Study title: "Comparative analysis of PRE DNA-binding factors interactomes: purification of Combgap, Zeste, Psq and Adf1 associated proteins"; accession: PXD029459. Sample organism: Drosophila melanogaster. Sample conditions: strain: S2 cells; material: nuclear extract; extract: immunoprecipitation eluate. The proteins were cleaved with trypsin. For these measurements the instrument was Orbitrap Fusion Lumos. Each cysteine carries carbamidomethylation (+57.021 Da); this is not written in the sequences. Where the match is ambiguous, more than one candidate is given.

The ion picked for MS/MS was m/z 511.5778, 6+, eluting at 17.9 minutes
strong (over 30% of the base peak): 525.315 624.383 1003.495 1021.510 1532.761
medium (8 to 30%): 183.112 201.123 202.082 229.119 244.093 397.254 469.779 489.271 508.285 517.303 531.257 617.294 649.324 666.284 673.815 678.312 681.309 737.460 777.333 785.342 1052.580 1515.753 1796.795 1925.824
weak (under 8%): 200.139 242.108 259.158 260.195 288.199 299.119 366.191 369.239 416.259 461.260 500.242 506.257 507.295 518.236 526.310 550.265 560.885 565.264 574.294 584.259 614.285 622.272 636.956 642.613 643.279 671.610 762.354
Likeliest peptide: LDQSPM[+15.9949]HSISHHHTGDESNSNLVQHIK
Reliability: very likely
Modified residues: oxidation on M6
Share of listed intensity explained: 39%
Bonds covered: 11 of 26
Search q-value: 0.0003
Protein: Pipsqueak, isoform O (psq, A0A6M3Q7H0)
Position in protein: 492-518
Stretches of unproven order: L1-D2, Q3-H13, T14-D16, S20-N21, I26-K27
Peak annotations: 260.195 -> y2+, 397.254 -> y3+, 525.315 -> y4+, 624.383 -> y5+, 737.460 -> y6+, 369.239 -> y6++, 469.779 -> y8++, 1052.580 -> y9+, 229.119 -> b2+, 762.354 -> b13++, 1796.795 -> b16+, 1925.824 -> b17+, 642.613 -> b17+++, 671.610 -> b18+++, 508.285 -> y4-NH3+, 461.260 -> y8-NH3++, 201.123 -> a2+